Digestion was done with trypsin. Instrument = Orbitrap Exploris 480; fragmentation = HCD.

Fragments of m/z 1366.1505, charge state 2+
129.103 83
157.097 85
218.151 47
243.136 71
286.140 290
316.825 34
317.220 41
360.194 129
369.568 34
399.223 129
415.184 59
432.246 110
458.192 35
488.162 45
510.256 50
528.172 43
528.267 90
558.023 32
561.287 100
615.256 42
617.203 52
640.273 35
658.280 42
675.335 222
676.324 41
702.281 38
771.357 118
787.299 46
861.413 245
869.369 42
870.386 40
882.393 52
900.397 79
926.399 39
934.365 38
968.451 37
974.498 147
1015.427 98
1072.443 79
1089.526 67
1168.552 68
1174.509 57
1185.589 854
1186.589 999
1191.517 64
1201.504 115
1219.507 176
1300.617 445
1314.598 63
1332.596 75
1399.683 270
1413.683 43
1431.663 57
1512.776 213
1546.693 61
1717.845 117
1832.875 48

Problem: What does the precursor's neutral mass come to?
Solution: (m/z − 1.00728) × 2 = 2730.286 Da.

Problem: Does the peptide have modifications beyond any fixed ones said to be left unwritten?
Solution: None.

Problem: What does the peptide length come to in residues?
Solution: It has 24 residues.

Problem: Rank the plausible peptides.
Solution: GVEIEQDEDGFIVDPNLWNEDVAK
Chance of being right: 99%

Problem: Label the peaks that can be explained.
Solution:
* 1186.589 = y10 13C
* 1185.589 = y10
* 1300.617 = y11
* 286.140 = b3
* 1399.683 = y12
* 861.413 = y7
* 675.335 = y6
* 1512.776 = y13
* 1219.507 = b11
* 974.498 = y8
* 399.223 = b4
* 771.357 = b7
* 1201.504 = b11-H2O
* 432.246 = y4
* 561.287 = y5
* 1015.427 = b9
* 528.267 = b5
* 157.097 = b2
* 129.103 = a2
* 1072.443 = b10
* 900.397 = b8
* 1332.596 = b12
* 243.136 = EI internal
* 1168.552 = y10-NH3
* 1191.517 = a11
* 1314.598 = b12-H2O
* 1546.693 = b14
* 415.184 = EDVA internal
* 1431.663 = b13
* 882.393 = b8-H2O
* 510.256 = b5-H2O
* 218.151 = y2
* 488.162 = QDED internal
* 317.220 = y3
* 458.192 = NEDV internal

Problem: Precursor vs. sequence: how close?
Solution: Using the theoretical m/z of 1366.1403, one obtains an error of +7.5 ppm.

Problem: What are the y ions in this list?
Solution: y2, y3, y4, y5, y6, y7, y8, y10, y11, y12 and y13.